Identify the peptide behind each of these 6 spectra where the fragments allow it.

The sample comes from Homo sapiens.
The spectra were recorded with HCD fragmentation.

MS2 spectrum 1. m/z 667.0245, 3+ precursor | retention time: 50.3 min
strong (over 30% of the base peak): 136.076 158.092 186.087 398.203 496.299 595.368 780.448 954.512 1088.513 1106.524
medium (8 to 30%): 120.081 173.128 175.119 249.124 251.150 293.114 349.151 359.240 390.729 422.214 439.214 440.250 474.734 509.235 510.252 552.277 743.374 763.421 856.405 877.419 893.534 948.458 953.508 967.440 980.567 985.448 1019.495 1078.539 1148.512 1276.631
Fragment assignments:
m/z 780.45: y(7)+
m/z 496.30: y(4)+
m/z 158.09: y(1)-NH3+
m/z 1106.52: b(10)+
m/z 595.37: y(5)+
m/z 1088.51: b(10)-H2O+
m/z 186.09: internal-GQ
m/z 120.08: F immonium
m/z 948.46: b(8)+
m/z 743.37: b(14)-H2O++
m/z 175.12: y(1)+
m/z 359.24: y(3)+
m/z 474.73: b(8)++
m/z 877.42: b(7)+
m/z 893.53: y(8)+
m/z 251.15: internal-HL
m/z 980.57: y(9)+
m/z 439.21: b(7)++
m/z 1019.50: b(9)+
m/z 510.25: b(9)++
m/z 763.42: y(7)-NH3+
m/z 1276.63: b(12)+
m/z 422.21: internal-GQVH
m/z 390.73: y(7)++
m/z 249.12: a(2)+
m/z 1078.54: a(10)+
Best hit: FEERPFAAASIGQVHLAR, almost certain
Mods: none | Explained intensity: 69% | Backbone bonds with an ion: 10 of 17 | Source protein: Atypical kinase COQ8A, mitochondrial (COQ8A, Q8NI60) | Organism: Homo sapiens

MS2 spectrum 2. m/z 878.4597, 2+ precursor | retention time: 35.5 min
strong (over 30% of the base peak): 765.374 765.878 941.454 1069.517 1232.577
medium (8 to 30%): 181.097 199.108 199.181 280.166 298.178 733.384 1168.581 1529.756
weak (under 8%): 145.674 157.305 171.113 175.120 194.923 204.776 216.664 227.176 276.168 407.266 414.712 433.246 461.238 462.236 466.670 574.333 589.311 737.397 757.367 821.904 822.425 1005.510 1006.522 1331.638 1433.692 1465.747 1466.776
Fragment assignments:
m/z 765.88: y(13)++ 13C
m/z 765.37: y(13)++
m/z 1232.58: y(10)+
m/z 941.45: y(8)+
m/z 1069.52: y(9)+
m/z 280.17: internal-PTV-H2O
m/z 1168.58: y(10)-CH4SO+
m/z 298.18: internal-PTV
m/z 1529.76: y(13)+
m/z 181.10: internal-PT-H2O
m/z 199.11: internal-PT
m/z 199.18: a(2)+
m/z 1331.64: y(11)+
m/z 1465.75: y(13)-CH4SO+
m/z 461.24: internal-PTVY
m/z 737.40: y(6)+
m/z 1005.51: y(9)-CH4SO+
m/z 574.33: y(5)+
m/z 821.90: y(14)++
m/z 276.17: y(2)+
m/z 227.18: b(2)+
m/z 171.11: internal-PT-CO
m/z 462.24: internal-YNAI
m/z 407.27: b(4)-H2O+
m/z 175.12: y(1)+
Best hit: ILPTVYQGM(+15.99)YNAITR, almost certain
Mods: oxidation on M9 | Explained intensity: 87% | Backbone bonds with an ion: 10 of 14 | Source protein: Aldo-keto reductase family 7 member A3 (AKR7A3, O95154) | Organism: Homo sapiens

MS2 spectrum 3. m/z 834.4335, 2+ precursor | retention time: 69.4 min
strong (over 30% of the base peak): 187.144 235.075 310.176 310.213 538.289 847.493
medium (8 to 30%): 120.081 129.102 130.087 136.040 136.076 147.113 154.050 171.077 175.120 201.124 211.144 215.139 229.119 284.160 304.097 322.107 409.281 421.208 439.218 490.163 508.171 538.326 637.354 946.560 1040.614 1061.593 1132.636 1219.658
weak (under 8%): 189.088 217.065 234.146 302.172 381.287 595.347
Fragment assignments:
m/z 847.49: y(7)+
m/z 187.14: a(2)+
m/z 538.29: y(4)+
m/z 310.18: y(2)+
m/z 235.08: internal-SM(+15.99)
m/z 310.21: internal-VPL
m/z 1219.66: y(11)+
m/z 129.10: y(1)-H2O+
m/z 421.21: y(3)-H2O+
m/z 439.22: y(3)+
m/z 538.33: internal-PLVVE
m/z 409.28: internal-VPLV
m/z 147.11: y(1)+
m/z 215.14: b(2)+
m/z 946.56: y(8)+
m/z 211.14: internal-PL
m/z 136.08: Y immonium
m/z 1061.59: y(9)+
m/z 637.35: y(5)+
m/z 284.16: b(3)-H2O+
m/z 1132.64: y(10)+
m/z 322.11: internal-SM(+15.99)S
m/z 201.12: internal-LS
m/z 130.09: y(1)-NH3+
m/z 304.10: internal-SM(+15.99)S-H2O
m/z 229.12: internal-VE
m/z 217.07: internal-SM(+15.99)-H2O
m/z 302.17: b(3)+
Best hit: TLSM(+15.99)SADVPLVVEYK, almost certain
Mods: oxidation on M4 | Explained intensity: 85% | Backbone bonds with an ion: 12 of 14 | Source protein: Proliferating cell nuclear antigen (PCNA, P12004) | Organism: Homo sapiens

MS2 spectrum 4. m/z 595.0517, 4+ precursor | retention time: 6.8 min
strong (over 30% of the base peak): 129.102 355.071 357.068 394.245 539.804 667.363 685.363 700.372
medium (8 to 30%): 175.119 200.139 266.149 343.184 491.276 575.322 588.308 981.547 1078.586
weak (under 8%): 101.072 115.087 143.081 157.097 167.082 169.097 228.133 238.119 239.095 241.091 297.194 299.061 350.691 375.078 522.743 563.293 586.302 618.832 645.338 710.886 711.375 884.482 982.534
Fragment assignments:
m/z 539.80: y(10)++
m/z 685.36: y(6)+
m/z 667.36: y(13)++
m/z 394.25: internal-PPAK
m/z 343.18: y(6)++
m/z 588.31: y(5)+
m/z 200.14: internal-AK
m/z 1078.59: y(10)+
m/z 491.28: y(9)++
m/z 981.55: y(9)+
m/z 266.15: internal-APP
m/z 575.32: y(11)++
m/z 175.12: y(1)+
m/z 143.08: b(2)+
m/z 101.07: Q immonium
m/z 115.09: a(2)+
m/z 710.89: y(14)++
m/z 618.83: y(12)++
m/z 522.74: b(10)++
m/z 884.48: y(8)+
m/z 297.19: internal-PAK
m/z 169.10: internal-AP
Best hit: AAKNTNNN(+0.98)QSPSAPPAKPPSTQR, less likely / AAKNTNN(+0.98)NQSPSAPPAKPPSTQR, less likely / AAKN(+0.98)TNNNQSPSAPPAKPPSTQR, less likely / AAKNTN(+0.98)NNQSPSAPPAKPPSTQR, less likely
The peaks do not settle the modification site.
Source protein: A-kinase anchor protein 4 (AKAP4, Q5JQC9) | Organism: Homo sapiens

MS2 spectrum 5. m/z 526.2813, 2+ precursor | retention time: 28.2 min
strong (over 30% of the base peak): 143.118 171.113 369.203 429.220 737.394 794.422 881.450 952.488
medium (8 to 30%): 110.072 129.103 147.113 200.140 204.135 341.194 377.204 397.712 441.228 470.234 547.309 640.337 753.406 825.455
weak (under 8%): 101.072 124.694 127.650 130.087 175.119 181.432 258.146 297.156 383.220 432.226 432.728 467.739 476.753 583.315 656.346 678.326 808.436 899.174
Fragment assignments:
m/z 881.45: y(9)+
m/z 143.12: a(2)+
m/z 171.11: b(2)+
m/z 737.39: y(7)+
m/z 794.42: y(8)+
m/z 369.20: y(7)++
m/z 952.49: y(10)+
m/z 397.71: y(8)++
m/z 110.07: H immonium
m/z 341.19: y(3)+
m/z 204.14: y(2)+
m/z 441.23: y(9)++
m/z 640.34: y(6)+
m/z 129.10: y(1)-H2O+
m/z 470.23: y(4)+
m/z 147.11: y(1)+
m/z 297.16: b(4)-H2O+
m/z 258.15: b(3)+
m/z 467.74: y(10)-H2O++
m/z 476.75: y(10)++
m/z 432.73: y(9)-H2O++ 13C
m/z 130.09: y(1)-NH3+
m/z 583.32: y(5)+
m/z 432.23: y(9)-H2O++
Best hit: VASGPGLEHGK, almost certain
Mods: none | Explained intensity: 76% | Backbone bonds with an ion: 10 of 10 | Source protein: Filamin-B (FLNB, O75369) | Organism: Homo sapiens

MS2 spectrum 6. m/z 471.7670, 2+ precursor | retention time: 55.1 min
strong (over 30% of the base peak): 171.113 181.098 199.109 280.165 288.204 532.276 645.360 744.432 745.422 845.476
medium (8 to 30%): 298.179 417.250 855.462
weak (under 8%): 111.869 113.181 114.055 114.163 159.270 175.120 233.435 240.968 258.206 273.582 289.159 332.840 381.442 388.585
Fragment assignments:
m/z 645.36: y(5)+
m/z 744.43: y(6)+
m/z 845.48: y(7)+
m/z 288.20: y(2)+
m/z 199.11: b(2)+
m/z 181.10: b(2)-H2O+
m/z 171.11: a(2)+
m/z 280.17: b(3)-H2O+
m/z 532.28: y(4)+
m/z 298.18: b(3)+
m/z 417.25: y(3)+
m/z 175.12: y(1)+
Best hit: PTVIDEIR, almost certain
Mods: none | Explained intensity: 82% | Backbone bonds with an ion: 7 of 7 | Source protein: Tubulin alpha-4A chain (TUBA4A, P68366) | Organism: Homo sapiens